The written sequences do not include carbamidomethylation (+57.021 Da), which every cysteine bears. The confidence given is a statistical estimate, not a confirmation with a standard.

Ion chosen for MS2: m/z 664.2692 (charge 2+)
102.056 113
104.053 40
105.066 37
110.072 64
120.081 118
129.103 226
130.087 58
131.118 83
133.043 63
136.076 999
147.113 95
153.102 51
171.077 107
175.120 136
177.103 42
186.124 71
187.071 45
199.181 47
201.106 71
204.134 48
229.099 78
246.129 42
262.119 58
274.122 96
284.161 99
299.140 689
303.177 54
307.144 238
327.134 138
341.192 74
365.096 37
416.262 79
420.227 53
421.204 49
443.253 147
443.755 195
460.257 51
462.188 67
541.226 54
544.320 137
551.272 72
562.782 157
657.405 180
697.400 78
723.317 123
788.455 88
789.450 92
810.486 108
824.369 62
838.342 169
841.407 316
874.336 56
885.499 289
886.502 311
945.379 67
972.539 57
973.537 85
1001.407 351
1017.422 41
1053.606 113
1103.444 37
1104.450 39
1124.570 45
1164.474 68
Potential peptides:
  YYYDGDMICK (prob. 99%)
Calculated mass: 1326.5261 Da
Mass error: -1.7 ppm
Matched intensity: 43%
Observed mass: 1326.524 Da
Residues the ladder does not order: G5-D6
Assignments: 104.053 -> imm M, 129.103 -> y1-H2O, 130.087 -> y1-NH3, 133.043 -> imm C(cam), 136.076 -> imm Y, 147.113 -> y1, 299.140 -> a2, 307.144 -> y2, 327.134 -> b2, 420.227 -> y3, 551.272 -> y4, 723.317 -> y6, 838.342 -> y7, 1001.407 -> y8, 1164.474 -> y9
Likely co-fragmented peptide: GKEDEGEEAASPMLQIQR, 3+, precursor 663.32. Ions: 175.120 -> y1, 186.124 -> b2, 303.177 -> y2, 416.262 -> y3, 544.320 -> y4, 657.405 -> y5, 885.499 -> y7, 945.379 -> b9, 1103.444 -> b11

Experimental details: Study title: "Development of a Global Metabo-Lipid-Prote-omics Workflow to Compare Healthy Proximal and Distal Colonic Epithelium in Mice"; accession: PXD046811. The biological source of the sample is Mus musculus. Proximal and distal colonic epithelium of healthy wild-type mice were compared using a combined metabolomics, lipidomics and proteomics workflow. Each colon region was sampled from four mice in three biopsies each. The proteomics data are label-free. Conditions of this sample: genotype: wild type; health: healthy. Proteins were cut into peptides with trypsin. The measurements used Q Exactive HF-X as the mass spectrometer and HCD for fragmentation.